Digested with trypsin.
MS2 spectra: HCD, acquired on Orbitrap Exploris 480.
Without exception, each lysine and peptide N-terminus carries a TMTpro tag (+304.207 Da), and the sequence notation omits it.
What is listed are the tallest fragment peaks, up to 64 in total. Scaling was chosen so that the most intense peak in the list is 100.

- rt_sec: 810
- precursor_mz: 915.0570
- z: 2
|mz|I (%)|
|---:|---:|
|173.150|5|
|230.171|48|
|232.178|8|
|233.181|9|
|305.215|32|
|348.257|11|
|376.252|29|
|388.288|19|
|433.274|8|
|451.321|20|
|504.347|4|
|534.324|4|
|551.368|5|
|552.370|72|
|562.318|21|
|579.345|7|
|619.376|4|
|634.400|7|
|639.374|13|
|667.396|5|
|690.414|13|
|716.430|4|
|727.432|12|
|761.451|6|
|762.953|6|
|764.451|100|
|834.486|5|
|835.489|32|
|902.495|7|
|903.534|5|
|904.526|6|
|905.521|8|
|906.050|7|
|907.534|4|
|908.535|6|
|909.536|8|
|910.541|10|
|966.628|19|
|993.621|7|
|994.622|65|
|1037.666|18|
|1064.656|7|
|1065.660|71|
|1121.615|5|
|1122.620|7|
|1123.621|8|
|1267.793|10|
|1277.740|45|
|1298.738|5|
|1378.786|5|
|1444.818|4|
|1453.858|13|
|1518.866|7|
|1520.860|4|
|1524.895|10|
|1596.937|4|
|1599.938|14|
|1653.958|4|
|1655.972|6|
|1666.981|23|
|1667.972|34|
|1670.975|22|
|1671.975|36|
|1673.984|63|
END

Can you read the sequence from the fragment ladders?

The precursor has m/z 915.0570 and charge 2+, which gives a neutral mass of 1828.099 Da.

The y series goes from the C-terminus, and its starting value is water plus a proton (19.018):
y1 451.321: +432.303 = K(+304.21)
y2 552.370: +101.049 = T
y3 667.396: +115.026 = D
y4 764.451: +97.055 = P
y5 835.489: +71.038 = A
y6 1267.793: +432.304 = K(+304.21)
y? 1453.858: +186.065 = perhaps W, or A + D, or E + G (order unknown)
Between the last y ion and the whole peptide (MH+): 375.25 = A with the terminal +304.21

b ions: N-terminus first, starting mass one proton (1.007):
b1 376.252: +375.245 = A with the terminal +304.21
b2 433.274: +57.022 = G
b3 562.318: +129.044 = E
b4 994.622: +432.304 = K(+304.21)
b5 1065.660: +71.038 = A
b7 1277.740: +212.080 = perhaps D + P (order unknown)
b8 1378.786: +101.046 = T
Mass difference, last b ion to MH+ minus H2O: 432.31 = K(+304.21)

Record: peptide AGEKAPDTK, matched; mass 1828.088 Da, calculated.

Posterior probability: 0.99
Ion assignments: 451.32 = y1, 552.37 = y2, 667.40 = y3, 764.45 = y4, 835.49 = y5, 1267.79 = y6, 634.40 = y6²⁺, 1453.86 = y8, 727.43 = y8²⁺, 376.25 = b1, 433.27 = b2, 562.32 = b3, 994.62 = b4, 1065.66 = b5, 1277.74 = b7, 639.37 = b7²⁺, 1378.79 = b8, 690.41 = y7-NH3²⁺, 348.26 = a1, 534.32 = a3, 966.63 = a4, 1037.67 = a5, 906.05 = parent-H2O²⁺, 504.35 = internal-KA, 619.38 = internal-GEK, 716.43 = internal-KAPD, 305.22 = intact tag